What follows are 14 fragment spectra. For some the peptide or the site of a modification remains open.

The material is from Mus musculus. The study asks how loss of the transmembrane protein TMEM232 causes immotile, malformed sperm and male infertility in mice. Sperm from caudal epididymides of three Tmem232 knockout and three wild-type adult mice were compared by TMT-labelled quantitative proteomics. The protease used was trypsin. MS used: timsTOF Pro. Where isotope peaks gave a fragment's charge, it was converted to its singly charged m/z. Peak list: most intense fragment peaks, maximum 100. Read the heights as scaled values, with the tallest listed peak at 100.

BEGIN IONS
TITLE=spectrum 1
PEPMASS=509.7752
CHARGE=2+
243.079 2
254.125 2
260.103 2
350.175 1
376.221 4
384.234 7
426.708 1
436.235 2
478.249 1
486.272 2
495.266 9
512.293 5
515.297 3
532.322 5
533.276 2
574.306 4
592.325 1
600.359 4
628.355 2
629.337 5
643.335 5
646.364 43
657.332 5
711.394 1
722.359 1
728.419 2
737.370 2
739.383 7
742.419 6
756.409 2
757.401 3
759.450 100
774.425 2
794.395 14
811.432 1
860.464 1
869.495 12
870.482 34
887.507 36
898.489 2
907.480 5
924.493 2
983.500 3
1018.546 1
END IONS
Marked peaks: 376.22 -> y3 +PFL | 532.32 -> y4 +R | 646.36 -> y5 +N | 759.45 -> y6 +L | 887.51 -> y7 +Q | 260.10 -> b2 +MQ | 643.34 -> b5 +LNR | 515.30 -> y4-NH3 | 629.34 -> y5-NH3 | 742.42 -> y6-NH3 | 870.48 -> y7-NH3 | 243.08 -> b2-NH3 | 1018.55 -> prec | 384.23 -> LNR internal | 512.29 -> QLNR internal
Proposed peptides:
  MQLNRPFL 0.99
Modified residues: none
Calculated mass: 1017.5430 Da
Matched intensity: 72%
Cleavage: one end was not made by the enzyme

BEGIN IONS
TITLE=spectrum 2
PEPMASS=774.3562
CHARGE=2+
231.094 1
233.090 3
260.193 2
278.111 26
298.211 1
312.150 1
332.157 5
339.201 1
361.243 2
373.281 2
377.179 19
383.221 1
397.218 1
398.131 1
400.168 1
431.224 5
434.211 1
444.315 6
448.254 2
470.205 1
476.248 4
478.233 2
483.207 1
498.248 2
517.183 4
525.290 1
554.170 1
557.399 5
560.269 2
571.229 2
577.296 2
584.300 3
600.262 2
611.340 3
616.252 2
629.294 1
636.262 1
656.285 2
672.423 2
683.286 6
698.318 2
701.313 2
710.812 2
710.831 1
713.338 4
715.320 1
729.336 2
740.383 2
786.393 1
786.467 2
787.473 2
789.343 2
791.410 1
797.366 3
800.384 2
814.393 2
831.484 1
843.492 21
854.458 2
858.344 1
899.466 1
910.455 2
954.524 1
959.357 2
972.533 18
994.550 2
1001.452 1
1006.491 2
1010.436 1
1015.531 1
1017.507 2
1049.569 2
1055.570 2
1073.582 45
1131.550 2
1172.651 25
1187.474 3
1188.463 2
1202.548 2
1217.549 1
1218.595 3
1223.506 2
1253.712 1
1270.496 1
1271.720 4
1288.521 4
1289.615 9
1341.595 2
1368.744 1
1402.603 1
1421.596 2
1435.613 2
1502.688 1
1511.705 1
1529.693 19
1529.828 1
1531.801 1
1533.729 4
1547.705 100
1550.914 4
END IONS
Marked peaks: 260.19 -> y2 +IK | 361.24 -> y3 +T | 498.25 -> y4 +D[Cation:Na] | 611.34 -> y5 +L | 740.38 -> y6 +E | 1131.55 -> y9 +DYL | 1218.60 -> y10 +S | 1289.62 -> y11 +A | 1187.47 -> b10 | 1288.52 -> b11 +T | 701.31 -> y12-NH3++ | 1270.50 -> b11-H2O | 231.09 -> a2 | 1547.71 -> prec
Proposed peptides:
  EEASDYLELDTIK plus a sodium ion in place of a proton (+21.982 Da), site not determined 0.40

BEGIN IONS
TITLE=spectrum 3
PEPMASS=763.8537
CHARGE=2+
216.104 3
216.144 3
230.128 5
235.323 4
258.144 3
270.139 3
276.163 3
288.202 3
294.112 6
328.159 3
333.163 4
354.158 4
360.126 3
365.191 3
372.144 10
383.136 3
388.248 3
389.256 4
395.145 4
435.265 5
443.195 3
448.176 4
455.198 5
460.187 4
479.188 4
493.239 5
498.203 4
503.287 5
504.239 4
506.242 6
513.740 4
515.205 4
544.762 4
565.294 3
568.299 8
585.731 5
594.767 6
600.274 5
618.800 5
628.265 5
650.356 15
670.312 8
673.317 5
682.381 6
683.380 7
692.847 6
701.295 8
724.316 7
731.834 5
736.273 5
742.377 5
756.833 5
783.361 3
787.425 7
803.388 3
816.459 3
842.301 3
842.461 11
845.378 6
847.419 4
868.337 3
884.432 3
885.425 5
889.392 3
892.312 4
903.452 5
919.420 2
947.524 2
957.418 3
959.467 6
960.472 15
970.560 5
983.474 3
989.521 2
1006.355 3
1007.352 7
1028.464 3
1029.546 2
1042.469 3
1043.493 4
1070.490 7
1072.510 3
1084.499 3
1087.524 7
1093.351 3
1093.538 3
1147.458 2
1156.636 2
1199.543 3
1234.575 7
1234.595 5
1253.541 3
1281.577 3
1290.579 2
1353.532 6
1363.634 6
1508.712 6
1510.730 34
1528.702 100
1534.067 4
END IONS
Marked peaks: 276.16 -> y2 +TR | 503.29 -> y4 +QV | 650.36 -> y5 +F | 787.43 -> y6 +H | 959.47 -> y8 +GN[Deamidated] | 1087.52 -> y9 +Q | 1234.60 -> y10 +F | 1363.63 -> y11 +E | 884.43 -> y7-H2O | 885.43 -> y7-NH3 | 1070.49 -> y9-NH3 | 673.32 -> y11-H2O++
Proposed peptides:
  YEFQGN[Deamidated]HFQVTR 0.85
Modified residues: deamidation on N6
Calculated mass: 1525.6950 Da
Matched intensity: 13%

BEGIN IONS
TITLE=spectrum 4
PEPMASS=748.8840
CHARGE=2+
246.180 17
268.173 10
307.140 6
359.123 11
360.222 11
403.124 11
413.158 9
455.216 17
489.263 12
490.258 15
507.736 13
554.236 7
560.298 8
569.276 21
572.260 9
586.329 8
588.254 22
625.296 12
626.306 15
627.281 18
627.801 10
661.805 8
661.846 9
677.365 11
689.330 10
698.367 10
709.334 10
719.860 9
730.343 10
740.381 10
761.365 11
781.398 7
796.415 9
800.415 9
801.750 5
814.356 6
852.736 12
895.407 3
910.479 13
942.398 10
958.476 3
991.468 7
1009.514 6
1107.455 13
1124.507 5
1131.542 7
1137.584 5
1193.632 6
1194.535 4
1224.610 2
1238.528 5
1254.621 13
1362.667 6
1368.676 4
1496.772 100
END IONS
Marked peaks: 246.18 -> y2 +VK | 360.22 -> y3 +N | 489.26 -> y4 +E | 560.30 -> y5 +A | 1368.68 -> y12 | 588.25 -> b5 | 800.42 -> b7 +VL | 569.28 -> b10++ +HAE | 626.31 -> b11++ +N | 625.30 -> y11-H2O++ | 455.22 -> b4-H2O | 991.47 -> b9-NH3 | 740.38 -> prec-NH3++
Proposed peptides:
  KTQN[Deamidated]DVLHAENVK 0.55
  KTQ[Deamidated]NDVLHAENVK 0.40
Positional isomers that this scan does not fully resolve.

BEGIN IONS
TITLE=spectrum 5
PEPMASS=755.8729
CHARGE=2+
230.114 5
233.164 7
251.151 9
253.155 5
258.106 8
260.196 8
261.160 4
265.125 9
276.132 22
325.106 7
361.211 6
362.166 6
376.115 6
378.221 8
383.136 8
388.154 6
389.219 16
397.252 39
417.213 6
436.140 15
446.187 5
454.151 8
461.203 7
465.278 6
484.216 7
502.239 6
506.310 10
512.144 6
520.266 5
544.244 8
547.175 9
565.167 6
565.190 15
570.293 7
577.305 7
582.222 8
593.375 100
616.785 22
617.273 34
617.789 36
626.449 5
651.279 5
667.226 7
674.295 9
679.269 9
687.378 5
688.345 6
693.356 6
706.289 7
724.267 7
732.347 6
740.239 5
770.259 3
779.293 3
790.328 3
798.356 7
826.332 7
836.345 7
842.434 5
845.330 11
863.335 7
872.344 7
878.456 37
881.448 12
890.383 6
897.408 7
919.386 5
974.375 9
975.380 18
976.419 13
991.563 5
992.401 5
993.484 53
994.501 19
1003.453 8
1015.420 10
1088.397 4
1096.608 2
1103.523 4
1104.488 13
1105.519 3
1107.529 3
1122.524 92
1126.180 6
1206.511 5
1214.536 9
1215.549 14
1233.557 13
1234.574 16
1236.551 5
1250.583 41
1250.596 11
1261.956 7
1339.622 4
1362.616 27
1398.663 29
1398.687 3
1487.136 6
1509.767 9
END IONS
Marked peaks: 260.20 -> y2 +LK | 397.25 -> y3 +H | 593.38 -> y5 +PV | 878.46 -> y8 +N[Ammonia-loss]GM | 993.48 -> y9 +D | 1122.52 -> y10 +E | 1250.58 -> y11 +Q | 261.16 -> b2 +LF | 389.22 -> b3 +Q | 1015.42 -> b9 | 616.79 -> y11-H2O++ | 617.27 -> b11-H2O++ | 233.16 -> a2 | 230.11 -> QE-CO internal | 251.15 -> HL internal | 258.11 -> QE internal | 276.13 -> FQ internal | 383.14 -> N[Ammonia-loss]GMP internal
Proposed peptides:
  LFQEDN[Ammonia-loss]GMPVHLK 0.70

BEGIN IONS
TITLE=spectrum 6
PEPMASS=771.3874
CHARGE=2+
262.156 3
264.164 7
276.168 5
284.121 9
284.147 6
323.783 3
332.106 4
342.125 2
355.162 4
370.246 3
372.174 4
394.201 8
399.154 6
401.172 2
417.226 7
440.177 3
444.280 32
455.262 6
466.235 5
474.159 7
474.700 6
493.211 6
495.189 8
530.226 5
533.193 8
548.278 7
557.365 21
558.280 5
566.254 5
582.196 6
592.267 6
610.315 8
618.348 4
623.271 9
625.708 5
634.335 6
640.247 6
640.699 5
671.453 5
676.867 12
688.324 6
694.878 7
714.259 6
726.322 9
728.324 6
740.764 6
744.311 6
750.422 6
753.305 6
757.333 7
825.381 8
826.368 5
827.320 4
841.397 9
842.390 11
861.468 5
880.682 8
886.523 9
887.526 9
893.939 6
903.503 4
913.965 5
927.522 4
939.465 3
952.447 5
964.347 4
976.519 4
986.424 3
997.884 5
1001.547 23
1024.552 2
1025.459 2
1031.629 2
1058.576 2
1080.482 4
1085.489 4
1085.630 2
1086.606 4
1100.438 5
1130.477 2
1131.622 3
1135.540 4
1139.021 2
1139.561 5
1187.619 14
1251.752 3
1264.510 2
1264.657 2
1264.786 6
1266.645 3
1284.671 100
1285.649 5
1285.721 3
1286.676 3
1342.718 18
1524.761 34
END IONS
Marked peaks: 444.28 -> y4 | 557.37 -> y5 +L | 886.52 -> y8 +SEI | 1001.55 -> y9 +N[Deamidated] | 1187.62 -> y11 +GE | 1284.67 -> y12 +P | 355.16 -> b3 +QEP | 1266.65 -> y12-H2O | 1080.48 -> b10-H2O | 284.12 -> EPG internal | 332.11 -> EN[Deamidated]S internal | 887.53 -> y8 M+1
Proposed peptides:
  QEPGEN[Deamidated]SEILPSLK 0.80

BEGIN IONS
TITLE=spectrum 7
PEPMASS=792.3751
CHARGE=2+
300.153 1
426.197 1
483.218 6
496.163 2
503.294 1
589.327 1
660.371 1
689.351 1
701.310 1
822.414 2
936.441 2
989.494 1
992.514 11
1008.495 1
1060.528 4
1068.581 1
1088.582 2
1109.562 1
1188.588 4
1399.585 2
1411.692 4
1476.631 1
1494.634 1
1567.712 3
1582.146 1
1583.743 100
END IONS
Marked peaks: 503.29 -> y4 | 1088.58 -> y9 | 1411.69 -> y12 +SVD[Cation:Na] | 496.16 -> b5 | 1583.74 -> prec
Proposed peptides:
  GDSVDQC[Carbamidomethyl]ALIQSIR plus a sodium ion in place of a proton (+21.982 Da), site not determined 0.40

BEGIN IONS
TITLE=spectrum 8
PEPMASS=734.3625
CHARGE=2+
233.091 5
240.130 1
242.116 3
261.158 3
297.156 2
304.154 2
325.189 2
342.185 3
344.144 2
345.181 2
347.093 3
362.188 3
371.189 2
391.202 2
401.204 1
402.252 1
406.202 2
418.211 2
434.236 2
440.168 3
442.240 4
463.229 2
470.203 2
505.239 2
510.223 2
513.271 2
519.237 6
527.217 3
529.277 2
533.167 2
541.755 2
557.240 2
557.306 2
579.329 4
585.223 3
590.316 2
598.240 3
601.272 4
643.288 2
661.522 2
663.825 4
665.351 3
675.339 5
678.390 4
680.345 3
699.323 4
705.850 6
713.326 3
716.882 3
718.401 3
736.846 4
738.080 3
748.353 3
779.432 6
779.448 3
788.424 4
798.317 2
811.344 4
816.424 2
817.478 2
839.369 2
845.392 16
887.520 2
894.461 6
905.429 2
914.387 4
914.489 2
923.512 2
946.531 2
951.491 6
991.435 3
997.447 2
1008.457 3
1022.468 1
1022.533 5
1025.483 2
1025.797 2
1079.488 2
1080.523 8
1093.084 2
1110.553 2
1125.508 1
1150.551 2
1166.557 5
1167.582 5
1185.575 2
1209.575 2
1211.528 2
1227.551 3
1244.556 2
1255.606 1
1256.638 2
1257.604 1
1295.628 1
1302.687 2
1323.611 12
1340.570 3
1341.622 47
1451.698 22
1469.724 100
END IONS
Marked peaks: 402.25 -> y3 +NIR | 678.39 -> y5 +YI | 779.45 -> y6 +T | 894.46 -> y7 +D | 1022.53 -> y8 +Q | 1166.56 -> y10 +GS | 705.85 -> y12++ +PF | 1295.63 -> y11-H2O | 557.24 -> b6-NH3
Proposed peptides:
  GPFGSQDTYINIR 0.85
Modified residues: none
Calculated mass: 1466.7154 Da
Matched intensity: 7%
Cleavage: one end was not made by the enzyme

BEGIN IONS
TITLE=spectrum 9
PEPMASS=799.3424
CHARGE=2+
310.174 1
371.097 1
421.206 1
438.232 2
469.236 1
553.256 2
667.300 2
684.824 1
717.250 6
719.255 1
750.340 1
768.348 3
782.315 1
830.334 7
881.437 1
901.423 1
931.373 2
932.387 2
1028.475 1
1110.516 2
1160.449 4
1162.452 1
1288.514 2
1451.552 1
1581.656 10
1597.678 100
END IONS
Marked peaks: 310.17 -> y2 +YK | 438.23 -> y3 +Q | 553.26 -> y4 +D | 667.30 -> y5 +N | 768.35 -> y6 +T | 881.44 -> y7 +I | 1110.52 -> y9 +ND | 717.25 -> b7 | 830.33 -> b8 +I | 931.37 -> b9 +T | 1160.45 -> b11 +ND | 1288.51 -> b12 +Q | 1451.55 -> b13 +Y | 421.21 -> y3-NH3 | 750.34 -> y6-H2O | 1597.68 -> prec
Proposed peptides:
  M[Oxidation]DAT[Dehydrated]ANDITNDQYK 0.50
  M[Oxidation]D[Dehydrated]ATANDITNDQYK 0.30
  M[Oxidation]DATAND[Dehydrated]ITNDQYK 0.05
Positional isomers that this scan does not fully resolve.

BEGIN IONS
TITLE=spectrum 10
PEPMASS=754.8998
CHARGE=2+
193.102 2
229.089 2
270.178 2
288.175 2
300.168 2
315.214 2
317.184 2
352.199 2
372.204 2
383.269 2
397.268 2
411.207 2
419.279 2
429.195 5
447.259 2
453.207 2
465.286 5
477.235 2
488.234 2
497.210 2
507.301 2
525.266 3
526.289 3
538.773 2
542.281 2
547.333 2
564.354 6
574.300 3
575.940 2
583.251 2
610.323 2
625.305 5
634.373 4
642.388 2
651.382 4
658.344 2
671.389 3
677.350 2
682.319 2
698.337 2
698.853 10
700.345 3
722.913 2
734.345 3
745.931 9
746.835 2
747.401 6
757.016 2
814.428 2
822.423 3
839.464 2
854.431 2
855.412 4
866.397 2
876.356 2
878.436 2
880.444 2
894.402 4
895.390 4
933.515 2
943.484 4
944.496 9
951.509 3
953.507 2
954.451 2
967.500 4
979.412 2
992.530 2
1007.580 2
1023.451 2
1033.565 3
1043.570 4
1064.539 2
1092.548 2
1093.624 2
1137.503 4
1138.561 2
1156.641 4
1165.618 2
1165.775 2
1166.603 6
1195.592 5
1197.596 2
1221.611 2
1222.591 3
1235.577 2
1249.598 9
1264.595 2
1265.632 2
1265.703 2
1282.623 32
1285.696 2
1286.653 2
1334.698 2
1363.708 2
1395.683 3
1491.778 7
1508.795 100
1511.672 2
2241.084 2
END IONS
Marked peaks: 854.43 -> y7 | 967.50 -> y8 +L | 1195.59 -> y10 +NN | 1282.62 -> y11 +S | 1395.68 -> y12 +I | 1249.60 -> b11 | 1064.54 -> y9-NH3 | 1264.60 -> y11-H2O | 525.27 -> b5-NH3 | 951.51 -> b9-H2O | 1221.61 -> a11 | 1508.80 -> prec
Proposed peptides:
  IISNNLSNIEELK with a sodium ion in place of a proton (+21.982 Da) (unlocalised) 0.90

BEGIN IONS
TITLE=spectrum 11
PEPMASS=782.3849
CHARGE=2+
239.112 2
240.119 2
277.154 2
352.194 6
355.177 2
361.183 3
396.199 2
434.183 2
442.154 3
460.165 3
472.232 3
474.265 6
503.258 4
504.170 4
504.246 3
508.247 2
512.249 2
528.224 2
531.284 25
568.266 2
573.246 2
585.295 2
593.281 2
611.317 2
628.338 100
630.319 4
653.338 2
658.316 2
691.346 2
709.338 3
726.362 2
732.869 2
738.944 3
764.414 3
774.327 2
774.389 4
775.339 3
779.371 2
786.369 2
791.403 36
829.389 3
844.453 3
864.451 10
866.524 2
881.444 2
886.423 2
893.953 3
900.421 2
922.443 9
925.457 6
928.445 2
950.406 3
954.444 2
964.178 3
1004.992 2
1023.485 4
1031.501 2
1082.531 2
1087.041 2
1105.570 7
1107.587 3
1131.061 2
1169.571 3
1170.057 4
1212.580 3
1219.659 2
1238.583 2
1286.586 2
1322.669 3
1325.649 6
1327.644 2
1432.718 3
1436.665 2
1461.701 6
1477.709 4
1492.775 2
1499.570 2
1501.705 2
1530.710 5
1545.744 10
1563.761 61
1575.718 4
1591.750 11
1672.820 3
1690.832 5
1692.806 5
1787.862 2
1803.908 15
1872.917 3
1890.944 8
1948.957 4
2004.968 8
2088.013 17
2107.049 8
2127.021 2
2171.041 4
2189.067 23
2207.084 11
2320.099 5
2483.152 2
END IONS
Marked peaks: 925.46 -> y7 | 1212.58 -> y10 +TN[Deamidated]A | 1325.65 -> y11 +I | 239.11 -> b2 +TH | 352.19 -> b3 +I | 568.27 -> b5 +TN[Deamidated] | 786.37 -> b7 +AF | 900.42 -> b8 +N | 1286.59 -> b11 +WLS | 709.34 -> b12++ +M | 1563.76 -> prec
Proposed peptides:
  THITN[Deamidated]AFNWLSMK 0.25

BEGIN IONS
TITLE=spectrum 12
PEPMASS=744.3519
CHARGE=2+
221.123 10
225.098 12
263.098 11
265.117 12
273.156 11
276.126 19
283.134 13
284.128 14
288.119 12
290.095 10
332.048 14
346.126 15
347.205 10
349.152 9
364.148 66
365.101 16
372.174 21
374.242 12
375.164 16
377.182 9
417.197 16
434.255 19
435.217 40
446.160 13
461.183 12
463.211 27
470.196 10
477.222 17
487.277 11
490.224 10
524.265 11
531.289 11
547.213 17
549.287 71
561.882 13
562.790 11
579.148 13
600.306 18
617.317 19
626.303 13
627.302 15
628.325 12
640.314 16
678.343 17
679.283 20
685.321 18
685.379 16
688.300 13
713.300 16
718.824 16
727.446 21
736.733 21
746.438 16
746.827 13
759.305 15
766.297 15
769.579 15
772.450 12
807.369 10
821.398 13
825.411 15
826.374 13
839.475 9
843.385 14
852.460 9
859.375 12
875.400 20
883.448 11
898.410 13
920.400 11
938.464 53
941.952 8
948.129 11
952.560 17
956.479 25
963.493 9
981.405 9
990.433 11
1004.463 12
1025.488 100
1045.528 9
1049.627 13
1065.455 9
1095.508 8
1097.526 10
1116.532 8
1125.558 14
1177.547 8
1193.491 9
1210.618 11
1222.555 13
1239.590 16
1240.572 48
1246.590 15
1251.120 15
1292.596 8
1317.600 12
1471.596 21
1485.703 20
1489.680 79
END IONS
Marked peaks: 434.26 -> y4 | 549.29 -> y5 +N[Deamidated] | 938.46 -> y8 +NFQ | 1025.49 -> y9 +S | 562.79 -> y10++ +V | 1239.59 -> y11 +D | 364.15 -> b3 +TFD | 463.21 -> b4 +V | 1222.56 -> y11-NH3 | 685.32 -> y12-NH3++ | 349.15 -> SNF internal
Proposed peptides:
  TFDVSNFQN[Deamidated]SSIK 0.95
Modified residues: deamidation on N9
Calculated mass: 1486.6940 Da
Matched intensity: 23%

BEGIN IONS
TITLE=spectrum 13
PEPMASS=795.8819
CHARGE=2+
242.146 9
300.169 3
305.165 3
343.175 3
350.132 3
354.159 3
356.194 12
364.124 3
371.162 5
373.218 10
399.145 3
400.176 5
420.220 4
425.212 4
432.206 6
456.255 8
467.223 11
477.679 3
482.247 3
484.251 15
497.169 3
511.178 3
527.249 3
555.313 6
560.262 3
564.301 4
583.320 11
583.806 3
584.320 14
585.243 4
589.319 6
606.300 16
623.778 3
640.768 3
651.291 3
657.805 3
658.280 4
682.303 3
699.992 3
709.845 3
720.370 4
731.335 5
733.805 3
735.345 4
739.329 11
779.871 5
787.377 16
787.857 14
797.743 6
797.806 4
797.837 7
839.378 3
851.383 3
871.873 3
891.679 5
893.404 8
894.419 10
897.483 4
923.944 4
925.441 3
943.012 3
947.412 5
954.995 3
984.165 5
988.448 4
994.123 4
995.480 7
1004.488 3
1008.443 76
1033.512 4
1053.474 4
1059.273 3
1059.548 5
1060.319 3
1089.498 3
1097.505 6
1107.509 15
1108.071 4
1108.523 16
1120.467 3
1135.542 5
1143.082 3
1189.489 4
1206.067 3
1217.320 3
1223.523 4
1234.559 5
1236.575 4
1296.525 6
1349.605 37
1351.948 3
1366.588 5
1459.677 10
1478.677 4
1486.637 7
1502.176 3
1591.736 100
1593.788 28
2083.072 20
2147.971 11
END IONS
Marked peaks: 420.22 -> y3 +SWK | 606.30 -> y4 +W | 735.35 -> y5 +E | 893.40 -> y7 +GT | 1008.44 -> y8 +N[Deamidated] | 1107.51 -> y9 +V | 1349.61 -> y11 +NQ | 739.33 -> y12++ +Q | 242.15 -> b2 +LQ | 356.19 -> b3 +N | 484.25 -> b4 +Q | 583.32 -> b5 +V | 1089.50 -> y9-H2O | 1459.68 -> y12-H2O | 467.22 -> b4-NH3 | 839.38 -> b8-NH3 | 456.26 -> a4 | 787.38 -> prec-NH3++
Proposed peptides:
  LQNQVN[Deamidated]GTEWSWK 0.99
Modified residues: deamidation on N6
Calculated mass: 1589.7474 Da
Matched intensity: 35%

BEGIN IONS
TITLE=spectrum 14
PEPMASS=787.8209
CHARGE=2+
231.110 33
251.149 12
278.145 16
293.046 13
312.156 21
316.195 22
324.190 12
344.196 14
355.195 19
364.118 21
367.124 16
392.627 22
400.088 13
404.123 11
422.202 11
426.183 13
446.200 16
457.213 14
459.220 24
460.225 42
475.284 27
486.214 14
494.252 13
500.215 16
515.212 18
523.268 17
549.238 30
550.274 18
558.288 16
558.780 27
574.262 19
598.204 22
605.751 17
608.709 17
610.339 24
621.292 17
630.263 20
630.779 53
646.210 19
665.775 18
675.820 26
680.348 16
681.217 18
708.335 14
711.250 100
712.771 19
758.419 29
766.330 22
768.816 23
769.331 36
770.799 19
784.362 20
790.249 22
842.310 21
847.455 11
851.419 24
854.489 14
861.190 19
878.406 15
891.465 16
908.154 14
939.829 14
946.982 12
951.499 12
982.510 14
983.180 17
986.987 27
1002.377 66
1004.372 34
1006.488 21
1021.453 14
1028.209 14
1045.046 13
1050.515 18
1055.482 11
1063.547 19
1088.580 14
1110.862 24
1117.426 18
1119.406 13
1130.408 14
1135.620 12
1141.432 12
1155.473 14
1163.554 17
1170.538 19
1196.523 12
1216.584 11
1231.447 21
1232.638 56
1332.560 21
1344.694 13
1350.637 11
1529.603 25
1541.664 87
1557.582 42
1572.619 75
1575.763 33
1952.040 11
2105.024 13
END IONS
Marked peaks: 711.25 -> y5 | 1002.38 -> y7 +YQ | 1231.45 -> y9 +DN | 231.11 -> b2 +[Delta:H(2)C(2)]-FG | 344.20 -> b3 +L | 459.22 -> b4 +D
Proposed peptides:
  [Delta:H(2)C(2)]-FGLDNYQC[Carbamidomethyl]DC[Carbamidomethyl]TR 0.40